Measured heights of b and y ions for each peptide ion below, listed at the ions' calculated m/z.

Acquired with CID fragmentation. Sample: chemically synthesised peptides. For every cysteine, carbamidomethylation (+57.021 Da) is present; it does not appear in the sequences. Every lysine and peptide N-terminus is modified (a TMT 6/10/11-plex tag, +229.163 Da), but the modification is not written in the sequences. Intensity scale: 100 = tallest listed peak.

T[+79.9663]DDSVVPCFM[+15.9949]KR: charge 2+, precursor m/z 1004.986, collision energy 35
411.1842 [5] = b1;
526.2112 [18] = b2;
532.3768 [3] = y2;
542.2857 [5] = y6^2;
641.2381 [43] = b3;
679.4122 [4] = y3;
684.8701 [17] = y9^2;
728.2701 [4] = b4;
742.3835 [27] = y10^2;
799.8970 [17] = y11^2;
826.4807 [5] = y4;
827.3386 [7] = b5;
917.9297 [5] = b11^2;
926.4070 [100] = b6;
986.5113 [46] = y5;
1023.4597 [3] = b7;
1083.5641 [96] = y6;
1182.6324 [19] = y7;
1183.4904 [11] = b8;
1281.7009 [7] = y8;
1330.5588 [2] = b9;
1368.7329 [62] = y9;
1477.5942 [1] = b10;
1483.7599 [23] = y10;
1598.7869 [7] = y11;
1834.8521 [2] = b11

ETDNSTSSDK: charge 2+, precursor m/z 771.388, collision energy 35
359.2128 [14] = b1;
376.2757 [73] = y1;
460.2605 [8] = b2;
491.3027 [7] = y2;
575.2874 [100] = b3;
578.3347 [9] = y3;
592.2856 [3] = y9^2;
665.3668 [12] = y4;
689.3303 [13] = b4;
776.3624 [3] = b5;
853.4465 [14] = y6;
877.4100 [7] = b6;
964.4421 [8] = b7;
967.4894 [85] = y7;
1051.4741 [3] = b8;
1082.5164 [10] = y8;
1166.5011 [86] = b9;
1183.5640 [24] = y9

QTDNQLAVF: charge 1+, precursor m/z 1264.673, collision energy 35
459.2765 [2] = b2;
574.3034 [16] = b3;
688.3463 [5] = b4;
806.4043 [1] = y7;
816.4049 [19] = b5;
929.4890 [32] = b6;
1000.5261 [63] = b7;
1099.5945 [100] = b8

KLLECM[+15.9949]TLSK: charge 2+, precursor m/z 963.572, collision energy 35
376.2757 [71] = y1;
463.3078 [45] = y2;
551.8384 [1] = b5^2;
557.2777 [3] = y7^2;
576.3918 [27] = y3;
587.4281 [73] = b1;
625.3561 [6] = b6^2;
677.4395 [100] = y4;
700.5121 [27] = b2;
732.4219 [3] = b8^2;
775.9380 [9] = b9^2;
813.5963 [47] = b3;
942.6389 [87] = b4;
984.5056 [39] = y6;
1102.6694 [15] = b5;
1113.5481 [18] = y7;
1226.6322 [21] = y8;
1249.7048 [8] = b6;
1339.7163 [34] = y9;
1350.7526 [10] = b7;
1463.8367 [29] = b8;
1550.8687 [25] = b9

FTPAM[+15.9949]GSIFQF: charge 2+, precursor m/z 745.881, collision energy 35
294.1448 [12] = y2;
377.2386 [8] = b1;
441.2133 [38] = y3;
478.2863 [31] = b2;
554.2973 [13] = y4;
575.3391 [5] = b3;
641.3293 [6] = y5;
646.3762 [21] = b4;
698.3508 [12] = y6;
793.4116 [14] = b5;
845.3862 [10] = y7;
850.4330 [4] = b6;
937.4651 [22] = b7;
1013.4761 [24] = y9;
1050.5492 [100] = b8;
1114.5238 [8] = y10;
1197.6176 [44] = b9;
1325.6761 [1] = b10